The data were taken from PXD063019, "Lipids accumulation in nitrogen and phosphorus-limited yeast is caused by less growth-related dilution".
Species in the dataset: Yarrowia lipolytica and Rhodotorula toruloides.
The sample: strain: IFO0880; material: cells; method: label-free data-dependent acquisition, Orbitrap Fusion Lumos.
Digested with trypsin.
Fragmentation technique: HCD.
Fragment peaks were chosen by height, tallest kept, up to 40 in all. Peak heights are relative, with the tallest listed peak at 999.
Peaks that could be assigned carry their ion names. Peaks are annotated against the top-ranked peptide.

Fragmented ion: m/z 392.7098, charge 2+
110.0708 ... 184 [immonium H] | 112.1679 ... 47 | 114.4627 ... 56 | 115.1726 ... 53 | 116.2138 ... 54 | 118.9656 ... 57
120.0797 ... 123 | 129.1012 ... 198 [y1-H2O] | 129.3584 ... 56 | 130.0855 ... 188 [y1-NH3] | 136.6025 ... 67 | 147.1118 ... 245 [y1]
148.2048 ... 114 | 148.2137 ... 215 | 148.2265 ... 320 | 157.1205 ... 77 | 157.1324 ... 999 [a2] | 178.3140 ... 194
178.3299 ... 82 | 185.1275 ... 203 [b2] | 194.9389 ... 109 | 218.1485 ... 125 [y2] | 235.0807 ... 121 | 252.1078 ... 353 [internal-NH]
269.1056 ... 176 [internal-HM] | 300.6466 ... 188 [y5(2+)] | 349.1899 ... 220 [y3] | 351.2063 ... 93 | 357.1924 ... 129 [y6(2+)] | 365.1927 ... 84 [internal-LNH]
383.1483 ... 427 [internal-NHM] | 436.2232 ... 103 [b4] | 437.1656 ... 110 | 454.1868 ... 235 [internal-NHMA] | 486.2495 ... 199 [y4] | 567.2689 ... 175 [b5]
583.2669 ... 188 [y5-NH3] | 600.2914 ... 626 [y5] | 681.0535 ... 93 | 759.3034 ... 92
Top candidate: ALNHMAK
Confidence: 99%
Modifications: none
Chemical formula: C33H57N11O9S
Calculated monoisotopic mass: 783.4061 Da
Precursor mass error: -1.4 ppm
Explained intensity: 71%
Neutral mass: 783.405 Da
Termini: one end was not made by the enzyme
Residues whose order the peaks leave open: none